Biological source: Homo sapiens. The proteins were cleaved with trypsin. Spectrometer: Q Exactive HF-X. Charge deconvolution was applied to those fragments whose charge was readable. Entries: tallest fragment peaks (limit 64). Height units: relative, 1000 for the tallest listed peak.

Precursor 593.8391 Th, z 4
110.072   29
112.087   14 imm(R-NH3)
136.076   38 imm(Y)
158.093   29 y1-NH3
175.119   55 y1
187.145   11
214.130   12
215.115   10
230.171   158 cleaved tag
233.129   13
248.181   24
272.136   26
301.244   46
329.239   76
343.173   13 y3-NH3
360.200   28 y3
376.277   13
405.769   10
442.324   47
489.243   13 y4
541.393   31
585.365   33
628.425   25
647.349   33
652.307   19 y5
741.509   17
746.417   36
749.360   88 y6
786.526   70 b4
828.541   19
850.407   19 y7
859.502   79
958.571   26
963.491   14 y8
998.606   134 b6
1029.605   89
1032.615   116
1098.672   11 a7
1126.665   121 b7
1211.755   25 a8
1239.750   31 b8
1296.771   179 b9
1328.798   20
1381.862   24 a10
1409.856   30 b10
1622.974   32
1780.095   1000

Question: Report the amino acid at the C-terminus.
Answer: That is arginine (R).

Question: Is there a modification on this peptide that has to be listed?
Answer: Yes, it has a TMT 6/10/11-plex tag on the N-terminus and a TMT 6/10/11-plex tag on K4.

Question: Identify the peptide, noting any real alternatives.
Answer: (tmt)-AGAK(tmt)PDQIGIITPYEGQR, probability 99%

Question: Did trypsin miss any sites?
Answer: None were missed.